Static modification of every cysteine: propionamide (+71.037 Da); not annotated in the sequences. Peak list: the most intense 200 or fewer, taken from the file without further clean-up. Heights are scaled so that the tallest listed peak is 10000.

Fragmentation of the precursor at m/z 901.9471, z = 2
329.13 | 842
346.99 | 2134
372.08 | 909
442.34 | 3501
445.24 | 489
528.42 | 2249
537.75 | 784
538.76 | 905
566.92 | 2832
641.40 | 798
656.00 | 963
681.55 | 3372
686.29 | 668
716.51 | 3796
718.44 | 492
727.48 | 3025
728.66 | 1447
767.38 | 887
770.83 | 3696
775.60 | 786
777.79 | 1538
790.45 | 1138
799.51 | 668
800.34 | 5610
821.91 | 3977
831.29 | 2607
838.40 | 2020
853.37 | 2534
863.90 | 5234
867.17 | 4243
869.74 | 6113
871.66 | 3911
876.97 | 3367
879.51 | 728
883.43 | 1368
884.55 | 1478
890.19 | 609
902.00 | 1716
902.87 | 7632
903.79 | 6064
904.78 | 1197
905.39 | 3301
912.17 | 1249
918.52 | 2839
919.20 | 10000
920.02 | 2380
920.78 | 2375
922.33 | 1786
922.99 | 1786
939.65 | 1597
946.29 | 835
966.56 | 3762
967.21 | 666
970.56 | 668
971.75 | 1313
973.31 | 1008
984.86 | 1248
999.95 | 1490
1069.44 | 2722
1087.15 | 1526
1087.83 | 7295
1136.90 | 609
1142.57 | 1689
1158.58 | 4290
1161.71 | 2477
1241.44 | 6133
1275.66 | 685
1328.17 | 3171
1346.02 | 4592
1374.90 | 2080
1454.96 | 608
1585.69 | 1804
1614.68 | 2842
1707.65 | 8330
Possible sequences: {"GSALKALESDDPNSAEAK": "probable"}
Mods: none | Calculated mass: 1801.8694 Da | Mass error: +5.7 ppm | Bonds covered: 3 of 17 | Protein: Elongation factor Tu (tuf, A0ABQ0E6E8) | Residues: 173-190 | Organism: Desulfovibrio falkowii | Neutral mass: 1801.880 Da
Identified fragments: 528.42 -> b6; 716.51 -> y7; 770.83 -> b8; 1087.83 -> b11; 1275.66 -> y12

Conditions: The sample analysed here came from Desulfovibrio falkowii. Conditions of this sample: strain: G11 (DSM 7057); material: cells; medium: heterotrophic (acetate/H2/CO2/sulphate); time: late exponential phase. The digesting enzyme was trypsin. Data were collected with CID fragmentation on LTQ Orbitrap. Fragment tolerance: 0.5 m/z.